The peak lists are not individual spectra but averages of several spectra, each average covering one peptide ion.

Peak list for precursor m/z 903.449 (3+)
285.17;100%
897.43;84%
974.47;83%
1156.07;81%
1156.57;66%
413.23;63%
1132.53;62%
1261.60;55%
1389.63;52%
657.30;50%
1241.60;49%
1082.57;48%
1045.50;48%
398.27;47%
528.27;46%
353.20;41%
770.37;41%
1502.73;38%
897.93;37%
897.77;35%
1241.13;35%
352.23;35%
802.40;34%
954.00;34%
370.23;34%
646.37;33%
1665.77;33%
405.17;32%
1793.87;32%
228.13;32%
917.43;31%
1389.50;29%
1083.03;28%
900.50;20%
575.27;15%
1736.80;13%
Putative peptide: INGIFEQLGAYIQESAGFLEDTHR
Certainty: 99%
Lower-ranked matches: none
Modified residues: none | Formula: C121H182N32O39 | Explained intensity: 68% | Order not fixed by the main ion series: I1-N2, E6-Q7, T22-R24
Assignments:
285.17;100% <b3>
897.43;84% <?>
974.47;83% <y8>
1156.07;81% <y20²⁺>
1156.57;66% <?>
413.23;63% <y3>
1132.53;62% <y10>
1261.60;55% <y11>
1389.63;52% <y12>
657.30;50% <y5>
1241.60;49% <y22²⁺>
1082.57;48% <y19²⁺>
1045.50;48% <y9>
398.27;47% <b4>
528.27;46% <y4>
353.20;41% <?>
770.37;41% <y6>
1502.73;38% <y13>
897.93;37% <?>
897.77;35% <?>
1241.13;35% <?>
352.23;35% <?>
802.40;34% <b7>
954.00;34% <y17²⁺>
370.23;34% <?>
646.37;33% <?>
1665.77;33% <y14>
405.17;32% <?>
1793.87;32% <y16>
228.13;32% <b2>
917.43;31% <y7>
1389.50;29% <?>
1083.03;28% <?>
900.50;20% <y7-NH3>
575.27;15% <?>
1736.80;13% <y15>

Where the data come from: organism=Rattus norvegicus. Spectra were acquired by CID fragmentation. Low-resolution MS/MS; allow 0.5 m/z on fragment masses.